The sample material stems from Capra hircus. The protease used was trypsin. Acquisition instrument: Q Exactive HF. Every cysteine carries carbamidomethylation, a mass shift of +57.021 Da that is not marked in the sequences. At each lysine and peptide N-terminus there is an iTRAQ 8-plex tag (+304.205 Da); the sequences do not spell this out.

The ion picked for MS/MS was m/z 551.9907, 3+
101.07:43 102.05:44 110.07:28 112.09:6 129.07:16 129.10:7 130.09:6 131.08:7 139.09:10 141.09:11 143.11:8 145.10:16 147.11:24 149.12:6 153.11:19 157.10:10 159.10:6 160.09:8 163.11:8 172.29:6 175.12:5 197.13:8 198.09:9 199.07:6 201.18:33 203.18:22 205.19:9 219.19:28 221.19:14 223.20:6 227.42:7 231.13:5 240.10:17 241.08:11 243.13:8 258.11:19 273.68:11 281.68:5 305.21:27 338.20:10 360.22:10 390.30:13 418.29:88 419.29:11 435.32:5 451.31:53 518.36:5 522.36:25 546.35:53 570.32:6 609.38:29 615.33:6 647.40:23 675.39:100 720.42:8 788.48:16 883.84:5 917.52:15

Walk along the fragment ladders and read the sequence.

Since the precursor at m/z 551.9907 has charge 3+, its neutral mass is 1652.950 Da.

From a start of water plus a proton (19.018), the y ions read from the C-terminal end:
y1 451.31: +432.29 = K(+304.21)
y2 522.36: +71.05 = A
y3 609.38: +87.02 = S
Gap between the last y ion and the whole peptide (MH+): 1044.58 = an unresolved gap

b-ion ladder, read starting at the N-terminus, from a single proton (1.007):
b1 418.29: +417.28 = L/I with the terminal +304.21
b2 546.35: +128.06 = Q
b3 675.39: +129.04 = E
b4 788.48: +113.09 = L/I
b5 917.52: +129.04 = E

b 917.52 plus y 609.38 differs from the neutral mass plus two protons by 128.06 = Q

Record: peptide IQELEQSAK, matched; mass 1652.956 Da, calculated. The mass differences alone cannot distinguish L from I.

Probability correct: 99%
Ions assigned: 101.07 -> immonium Q, 102.05 -> immonium E, 240.10 -> QE-H2O internal, 243.13 -> EL internal, 258.11 -> QE internal, 305.21 -> intact tag, 360.22 -> y4-H2O++, 390.30 -> a1+, 418.29 -> b1+, 451.31 -> y1+, 518.36 -> a2+, 522.36 -> y2+, 546.35 -> b2+, 609.38 -> y3+, 647.40 -> a3+, 675.39 -> b3+, 720.42 -> y4-NH3+, 788.48 -> b4+, 917.52 -> b5+